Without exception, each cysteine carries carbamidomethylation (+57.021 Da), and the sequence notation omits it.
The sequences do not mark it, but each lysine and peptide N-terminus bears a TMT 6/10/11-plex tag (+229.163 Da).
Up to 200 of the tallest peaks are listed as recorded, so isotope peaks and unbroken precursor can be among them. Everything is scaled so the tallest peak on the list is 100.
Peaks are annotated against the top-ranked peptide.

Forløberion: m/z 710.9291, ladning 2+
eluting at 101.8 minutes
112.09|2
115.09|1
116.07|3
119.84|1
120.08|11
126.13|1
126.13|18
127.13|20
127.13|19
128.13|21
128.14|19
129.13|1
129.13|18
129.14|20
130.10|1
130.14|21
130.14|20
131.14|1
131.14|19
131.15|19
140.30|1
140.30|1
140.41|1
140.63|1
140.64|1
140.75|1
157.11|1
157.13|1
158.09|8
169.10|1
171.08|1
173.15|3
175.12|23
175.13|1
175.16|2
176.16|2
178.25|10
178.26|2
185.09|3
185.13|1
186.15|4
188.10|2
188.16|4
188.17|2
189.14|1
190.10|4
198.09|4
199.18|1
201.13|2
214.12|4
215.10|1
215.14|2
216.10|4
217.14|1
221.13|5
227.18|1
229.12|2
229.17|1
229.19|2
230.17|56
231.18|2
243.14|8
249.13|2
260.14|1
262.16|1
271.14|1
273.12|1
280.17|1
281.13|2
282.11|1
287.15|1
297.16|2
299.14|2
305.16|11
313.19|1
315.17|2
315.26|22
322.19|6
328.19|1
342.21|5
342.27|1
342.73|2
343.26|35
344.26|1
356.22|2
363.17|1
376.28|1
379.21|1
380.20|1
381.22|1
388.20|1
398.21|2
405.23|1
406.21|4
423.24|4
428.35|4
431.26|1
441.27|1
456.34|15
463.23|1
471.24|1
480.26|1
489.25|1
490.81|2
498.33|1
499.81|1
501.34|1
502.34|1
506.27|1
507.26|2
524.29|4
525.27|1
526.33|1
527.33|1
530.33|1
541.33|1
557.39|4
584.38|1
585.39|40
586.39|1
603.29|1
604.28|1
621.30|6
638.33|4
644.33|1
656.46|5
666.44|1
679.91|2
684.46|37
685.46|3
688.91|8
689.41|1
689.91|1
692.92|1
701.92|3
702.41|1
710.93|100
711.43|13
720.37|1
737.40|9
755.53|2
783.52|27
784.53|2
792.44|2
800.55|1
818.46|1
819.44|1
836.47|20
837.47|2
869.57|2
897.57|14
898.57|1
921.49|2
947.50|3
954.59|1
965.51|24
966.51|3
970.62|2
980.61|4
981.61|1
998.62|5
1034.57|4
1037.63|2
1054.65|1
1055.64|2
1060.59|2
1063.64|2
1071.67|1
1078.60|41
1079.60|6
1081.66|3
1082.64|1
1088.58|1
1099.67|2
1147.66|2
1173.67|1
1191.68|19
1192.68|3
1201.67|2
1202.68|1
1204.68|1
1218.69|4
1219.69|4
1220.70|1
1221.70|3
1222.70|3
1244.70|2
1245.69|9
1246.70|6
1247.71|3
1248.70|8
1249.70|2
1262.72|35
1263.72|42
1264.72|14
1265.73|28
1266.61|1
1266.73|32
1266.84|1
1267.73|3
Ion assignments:
  175.12 y1 +R
  322.19 y2 +F
  423.24 y3 +T
  524.29 y4 +T
  638.33 y5 +N
  737.40 y6 +V
  836.47 y7 +V
  965.51 y8 +E
  1078.60 y9 +I
  343.26 b1 +L
  456.34 b2 +I
  585.39 b3 +E
  684.46 b4 +V
  783.52 b5 +V
  897.57 b6 +N
  998.62 b7 +T
  1099.67 b8 +T
  157.11 y1-H2O
  158.09 y1-NH3
  305.16 y2-NH3
  405.23 y3-H2O
  406.21 y3-NH3
  506.27 y4-H2O
  507.26 y4-NH3
  621.30 y5-NH3
  720.37 y6-NH3
  818.46 y7-H2O
  819.44 y7-NH3
  947.50 y8-H2O
  1060.59 y9-H2O
  666.44 b4-H2O
  980.61 b7-H2O
  1081.66 b8-H2O
  1082.64 b8-NH3
  315.26 a1
  428.35 a2
  557.39 a3
  656.46 a4
  755.53 a5
  869.57 a6
  970.62 a7
  1071.67 a8
  701.92 parent-H2O++
  702.41 parent-NH3++
  710.93 parent++
  188.10 int NT-CO
  198.09 int NT-H2O
  201.13 int EV-CO
  214.12 int VN
  215.14 int IE-CO
  216.10 int NT
  221.13 int TF-CO
  229.12 int EV
  243.14 int IE
  249.13 int TF
  297.16 int VNT-H2O
  313.19 int VVN
  315.17 int VNT
  328.19 int EVV
  342.21 int IEV
  441.27 int IEVV
  112.09 R-NH3 immonium
  120.08 F immonium
  230.17 intact tag
  126.13 reporter ion
  126.13 reporter ion
  127.13 reporter ion
  127.13 reporter ion
  128.13 reporter ion
  128.14 reporter ion
  129.13 reporter ion
  129.13 reporter ion
  129.14 reporter ion
  130.14 reporter ion
  130.14 reporter ion
  131.14 reporter ion
  131.14 reporter ion
  131.15 reporter ion
  231.18 intact tag isotope
  344.26 b1 isotope
  586.39 b3 isotope
  685.46 b4 isotope
  711.43 parent++ isotope
  784.53 b5 isotope
  837.47 y7 isotope
  898.57 b6 isotope
  966.51 y8 isotope
  981.61 b7-H2O isotope
  1079.60 y9 isotope
Proposed sequence: LIEVVNTTFR (0.99)
Monoisotopic mass: 1419.8289 Da
Error: +10.4 ppm
Share of listed intensity explained: 71%
Organism: Desulfitobacterium hafniense
Observed mass: 1419.844 Da

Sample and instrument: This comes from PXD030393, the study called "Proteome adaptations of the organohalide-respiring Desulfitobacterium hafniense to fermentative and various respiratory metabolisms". The sample comes from Desulfitobacterium hafniense DCB-2. Conditions of this sample: strain: DCB-2; material: cells; extract: OFF-Gel peptide fraction; fraction: 06. The digest was prepared with trypsin. These are HCD spectra acquired on Orbitrap Fusion Lumos.